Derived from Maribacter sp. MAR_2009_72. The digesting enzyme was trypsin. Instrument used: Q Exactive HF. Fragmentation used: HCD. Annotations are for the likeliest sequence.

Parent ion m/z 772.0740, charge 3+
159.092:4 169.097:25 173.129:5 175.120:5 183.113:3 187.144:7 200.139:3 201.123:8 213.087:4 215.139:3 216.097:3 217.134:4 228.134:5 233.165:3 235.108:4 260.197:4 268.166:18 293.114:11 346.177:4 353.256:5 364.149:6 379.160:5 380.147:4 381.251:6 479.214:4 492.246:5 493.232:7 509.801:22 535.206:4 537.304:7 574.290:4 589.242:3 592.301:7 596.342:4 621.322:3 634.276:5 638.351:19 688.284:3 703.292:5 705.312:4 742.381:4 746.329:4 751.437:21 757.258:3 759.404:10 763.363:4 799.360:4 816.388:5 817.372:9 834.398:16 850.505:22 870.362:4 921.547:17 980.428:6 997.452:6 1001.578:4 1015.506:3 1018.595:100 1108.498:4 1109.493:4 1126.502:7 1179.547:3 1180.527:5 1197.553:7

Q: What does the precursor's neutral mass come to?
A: First m/z − 1.00728, then × 3: 2313.200 Da.

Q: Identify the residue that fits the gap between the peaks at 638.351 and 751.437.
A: The gap amounts to 113.086; the matching residue is leucine or isoleucine (L/I) at residue mass 113.084.

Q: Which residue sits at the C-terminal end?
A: Lysine (K)

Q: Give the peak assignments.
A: y9 1018.595, int(PA) 169.097, y9^2 509.801, y7 850.505, y6 751.437, y5 638.351, int(AVP) 268.166, y8 921.547, b8 834.398, int(YE) 293.114, b8-17 817.372, b2 201.123, y4 537.304, int(IT-28) 187.144, b5 592.301, b4 493.232, b11 1197.553, b10 1126.502, int(AYE) 364.149, b9 997.452, int(PAVI) 381.251, b9-17 980.428, b8-18 816.388, a2 173.129, int(TNY) 379.160, int(ITNY) 492.246, b11-17 1180.527, b7 763.363, int(PAVITN) 596.342, b3-18 346.177, int(SYE) 380.147, y9-17 1001.578, b10-17 1109.493, int(AY) 235.108, b7-17 746.329, int(SYEV) 479.214, b5-18 574.290, y2 260.197, b10-18 1108.498, int(IT) 215.139, int(TN) 216.097, y5-17 621.322, b2-18 183.113

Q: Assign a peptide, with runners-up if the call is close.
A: LSYEVGNAYEAVPAVITNYLK (secure, 99%)

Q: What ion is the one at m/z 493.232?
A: mz=493.232; ion=b4; description=the first 4 residues (LSYE), charge 1+

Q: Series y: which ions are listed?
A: y2, y4, y5, y6, y7, y8 and y9.